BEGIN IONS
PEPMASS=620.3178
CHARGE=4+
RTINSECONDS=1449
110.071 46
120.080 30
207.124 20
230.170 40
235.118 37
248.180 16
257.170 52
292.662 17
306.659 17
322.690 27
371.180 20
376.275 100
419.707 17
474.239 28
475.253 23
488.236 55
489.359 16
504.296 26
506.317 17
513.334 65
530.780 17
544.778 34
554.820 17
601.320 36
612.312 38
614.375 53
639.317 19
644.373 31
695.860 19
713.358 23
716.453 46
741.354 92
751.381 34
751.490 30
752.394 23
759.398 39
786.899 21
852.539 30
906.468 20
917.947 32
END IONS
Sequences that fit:
- (tmt)-GMGHEPHLLWNAFDMHK(tmt) 0.99
Mods: a TMT 6/10/11-plex tag on the N-terminus and a TMT 6/10/11-plex tag on K17 | Elemental formula: C107[13C]8H170N28[15N]2O27S2 | Calculated monoisotopic mass: 2477.2502 Da | Precursor error: -3.3 ppm | Backbone bonds with an ion: 13 of 16 | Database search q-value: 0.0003 | Protein: Acetyl-CoA hydrolase (CTHT_0015140, G0S1X1) | Location: 495-511 | Taxon: Chaetomium thermophilum | Precursor neutral mass: 2477.242 Da
Assigned peaks: 376.275: y1, 741.354: b5, 513.334: y2, 488.236: b7++, 257.170: y2++, 110.071: imm. H, 230.170: tag ion, 759.398: y4, 612.312: b4, 235.118: internal-PH, 601.320: b9++, 751.381: b11++, 544.778: b8++, 917.947: b14++, 644.373: y3, 120.080: imm. F, 322.690: y3++, 713.358: a5, 475.253: b3, 752.394: y10++, 786.899: b12++, 371.180: b5++, 906.468: y5, 207.124: internal-PH-CO, 695.860: y9++, 639.317: y8++, 419.707: b6++, 306.659: b4++

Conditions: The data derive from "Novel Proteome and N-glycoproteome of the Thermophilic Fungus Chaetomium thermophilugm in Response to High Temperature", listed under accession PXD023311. The sample was taken from Thermochaetoides thermophila. The sample: strain: CGMCC 3.17990; material: mycelium; medium: CCM medium; time: 3 days growth; temperature: 30, 50 and 55 °C mixed in one TMT set; fraction: 13. For digestion, trypsin was used. Instrument: Q Exactive Plus, HCD.